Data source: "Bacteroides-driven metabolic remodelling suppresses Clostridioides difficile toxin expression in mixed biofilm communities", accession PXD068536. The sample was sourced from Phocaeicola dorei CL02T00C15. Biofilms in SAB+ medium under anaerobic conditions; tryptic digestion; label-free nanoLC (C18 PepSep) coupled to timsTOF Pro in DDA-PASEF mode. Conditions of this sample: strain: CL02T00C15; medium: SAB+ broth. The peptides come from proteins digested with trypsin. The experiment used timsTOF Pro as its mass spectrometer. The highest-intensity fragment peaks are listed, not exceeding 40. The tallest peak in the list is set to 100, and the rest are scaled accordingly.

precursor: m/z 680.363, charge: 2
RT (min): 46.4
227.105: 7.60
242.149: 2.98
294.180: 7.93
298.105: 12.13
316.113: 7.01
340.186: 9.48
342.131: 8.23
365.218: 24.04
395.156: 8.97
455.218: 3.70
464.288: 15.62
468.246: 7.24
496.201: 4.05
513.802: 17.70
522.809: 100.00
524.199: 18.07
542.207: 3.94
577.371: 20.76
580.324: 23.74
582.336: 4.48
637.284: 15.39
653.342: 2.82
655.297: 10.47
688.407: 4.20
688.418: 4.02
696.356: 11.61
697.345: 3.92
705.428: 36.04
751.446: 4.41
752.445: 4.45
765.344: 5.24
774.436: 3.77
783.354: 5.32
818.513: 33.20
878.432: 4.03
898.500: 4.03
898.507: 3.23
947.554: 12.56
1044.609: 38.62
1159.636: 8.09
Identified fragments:
internal LQ: 242.149
y2: 294.180
b3-H2O: 298.105
b3: 316.113
internal PEL: 340.186
internal DPE: 342.131
y3: 365.218
b4-H2O: 395.156
y4: 464.288
internal PELQ: 468.246
y9-H2O++: 513.802
y9++: 522.809
b5-H2O: 524.199
b5: 542.207
y5: 577.371
y10++: 580.324
b6-H2O: 637.284
b6: 655.297
y6-NH3: 688.407
y6: 705.428
b7-H2O: 765.344
b7: 783.354
y7: 818.513
b8-H2O: 878.432
y8: 947.554
y9: 1044.609
y10: 1159.636
Proposed sequence: EADPELQIVAFK
Reliability: almost certain, 99%
Modified residues: none | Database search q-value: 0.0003 | Taxon: Phocaeicola dorei | Observed mass: 1358.711 Da